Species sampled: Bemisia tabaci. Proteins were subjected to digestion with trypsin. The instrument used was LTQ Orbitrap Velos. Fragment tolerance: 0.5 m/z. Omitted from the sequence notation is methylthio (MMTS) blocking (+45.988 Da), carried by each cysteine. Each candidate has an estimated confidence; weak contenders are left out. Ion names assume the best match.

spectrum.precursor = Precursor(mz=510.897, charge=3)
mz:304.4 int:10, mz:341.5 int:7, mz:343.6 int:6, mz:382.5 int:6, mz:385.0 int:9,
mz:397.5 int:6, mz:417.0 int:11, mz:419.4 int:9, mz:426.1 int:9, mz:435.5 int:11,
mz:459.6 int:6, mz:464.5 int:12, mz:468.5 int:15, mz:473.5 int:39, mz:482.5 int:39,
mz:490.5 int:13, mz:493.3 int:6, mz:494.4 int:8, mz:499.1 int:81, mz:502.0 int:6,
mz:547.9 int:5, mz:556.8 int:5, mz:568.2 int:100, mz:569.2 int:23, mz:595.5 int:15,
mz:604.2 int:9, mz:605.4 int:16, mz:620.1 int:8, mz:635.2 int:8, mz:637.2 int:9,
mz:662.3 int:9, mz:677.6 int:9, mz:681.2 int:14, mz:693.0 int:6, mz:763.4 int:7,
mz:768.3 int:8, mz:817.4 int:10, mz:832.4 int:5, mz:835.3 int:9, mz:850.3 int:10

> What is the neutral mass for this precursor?
That works out to 1529.669 Da: (m/z − 1.00728) × 3.

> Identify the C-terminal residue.
Residue: arginine (R).

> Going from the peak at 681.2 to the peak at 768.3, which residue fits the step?
That is a gap of 87.1, so it matches serine (S) (residue mass 87.0).

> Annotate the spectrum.
* 304.4 = y2
* 385.0 = y6 2+
* 419.4 = y3
* 426.1 = b8 2+ or y7-H2O 2+
* 435.5 = y7 2+
* 473.5 = b9-H2O 2+
* 482.5 = b9 2+
* 556.8 = b10 2+
* 568.2 = y4
* 569.2 = y4 13C
* 605.4 = b11-H2O 2+
* 662.3 = b6
* 681.2 = y5
* 693.0 = y12-H2O 2+
* 763.4 = b7
* 768.3 = y6
* 832.4 = b8-H2O
* 850.3 = b8

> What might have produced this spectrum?
* KPASFMTSICDER - very high

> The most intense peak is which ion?
The peak at m/z 568.2 belongs to y4, i.e. the last 4 residues (CDER), charge 1+.

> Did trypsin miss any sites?
Count: 0.